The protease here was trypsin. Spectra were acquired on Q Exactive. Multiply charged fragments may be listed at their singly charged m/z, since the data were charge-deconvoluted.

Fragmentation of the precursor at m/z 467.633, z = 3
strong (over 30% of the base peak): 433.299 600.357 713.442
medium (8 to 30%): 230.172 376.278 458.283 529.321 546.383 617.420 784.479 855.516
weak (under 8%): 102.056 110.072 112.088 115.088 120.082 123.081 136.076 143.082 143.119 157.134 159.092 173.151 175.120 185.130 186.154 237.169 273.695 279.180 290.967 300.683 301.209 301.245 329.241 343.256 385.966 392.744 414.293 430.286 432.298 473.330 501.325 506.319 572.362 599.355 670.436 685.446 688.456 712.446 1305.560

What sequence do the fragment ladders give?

For the precursor at m/z 467.633 in charge state 3+, the neutral mass is 1399.877 Da.

Reading the y ions from the C-terminus, with water plus a proton (19.018) as the start:
y1 376.278: +357.260 = K(+229.16)
y2 433.299: +57.021 = G
y3 546.383: +113.084 = L/I
y4 617.420: +71.037 = A
y5 688.456: +71.036 = A
Gap from the last y ion to MH+: 712.43 = a gap that this step does not resolve

b ladder, starting at 1.007 for a proton, read from the N-terminus:
b1 329.241: +328.234 = V with the terminal +229.16
b2 458.283: +129.042 = E
b3 529.321: +71.038 = A
b4 600.357: +71.036 = A
b5 713.442: +113.085 = L/I
b6 784.479: +71.037 = A
b7 855.516: +71.037 = A
From the final b ion to the full peptide (MH+, water subtracted): 527.36 = a gap that this step does not resolve

We match the spectrum to (tmt)-VEAALAALGK(tmt), calculated mass 1399.880 Da. These steps cannot tell L from I.

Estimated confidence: 99%
Peak identities: 376.278: y1, 433.299: y2, 546.383: y3, 273.695: y3++, 617.420: y4, 688.456: y5, 329.241: b1, 458.283: b2, 529.321: b3, 600.357: b4, 713.442: b5, 784.479: b6, 855.516: b7, 301.245: a1, 430.286: a2, 501.325: a3, 572.362: a4, 685.446: a5, 115.088: AA-CO internal, 143.082: AA internal, 157.134: AL-CO internal, 185.130: AL internal, 102.056: imm E, 230.172: cleaved tag